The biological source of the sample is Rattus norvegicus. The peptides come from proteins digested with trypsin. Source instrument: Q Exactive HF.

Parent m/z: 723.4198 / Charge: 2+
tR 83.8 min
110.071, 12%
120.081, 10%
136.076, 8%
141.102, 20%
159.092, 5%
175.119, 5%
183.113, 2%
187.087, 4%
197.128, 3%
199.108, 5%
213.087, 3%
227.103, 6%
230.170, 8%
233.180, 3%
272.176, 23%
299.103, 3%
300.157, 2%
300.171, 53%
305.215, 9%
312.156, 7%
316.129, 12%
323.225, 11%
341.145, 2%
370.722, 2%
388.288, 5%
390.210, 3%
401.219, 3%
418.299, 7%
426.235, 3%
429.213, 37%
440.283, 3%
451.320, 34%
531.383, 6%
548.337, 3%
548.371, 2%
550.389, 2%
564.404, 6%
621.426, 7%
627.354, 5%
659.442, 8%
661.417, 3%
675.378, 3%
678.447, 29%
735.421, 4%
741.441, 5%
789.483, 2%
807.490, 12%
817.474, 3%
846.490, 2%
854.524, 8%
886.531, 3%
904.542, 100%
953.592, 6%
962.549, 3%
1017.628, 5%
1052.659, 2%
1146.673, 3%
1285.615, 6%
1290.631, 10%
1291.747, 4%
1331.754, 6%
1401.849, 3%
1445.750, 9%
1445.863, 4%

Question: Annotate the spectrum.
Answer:
m/z 451.320: y1 +K[TMTpro]
m/z 564.404: y2 +L
m/z 621.426: y3 +G
m/z 678.447: y4 +G
m/z 807.490: y5 +E
m/z 904.542: y6 +P
m/z 1017.628: y7 +I
m/z 1146.673: y8 +E
m/z 300.171: b2 +IW
m/z 429.213: b3 +E
m/z 661.417: y4-NH3
m/z 789.483: y5-H2O
m/z 886.531: y6-H2O
m/z 272.176: a2
m/z 401.219: a3
m/z 199.108: int. PE-CO
m/z 227.103: int. PE
m/z 316.129: int. WE
m/z 341.145: int. PEGG
m/z 159.092: imm W
m/z 305.215: whole tag

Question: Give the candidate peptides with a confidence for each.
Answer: IWEIPEGGLK[TMTpro], 0.99

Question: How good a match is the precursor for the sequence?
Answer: The theoretical m/z is 723.4198, which gives an error of 0.0 ppm.

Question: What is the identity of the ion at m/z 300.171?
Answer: Identity of m/z 300.171: b2 - the first 2 residues (IW), charge 1+.

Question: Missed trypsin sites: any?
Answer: Count: 0.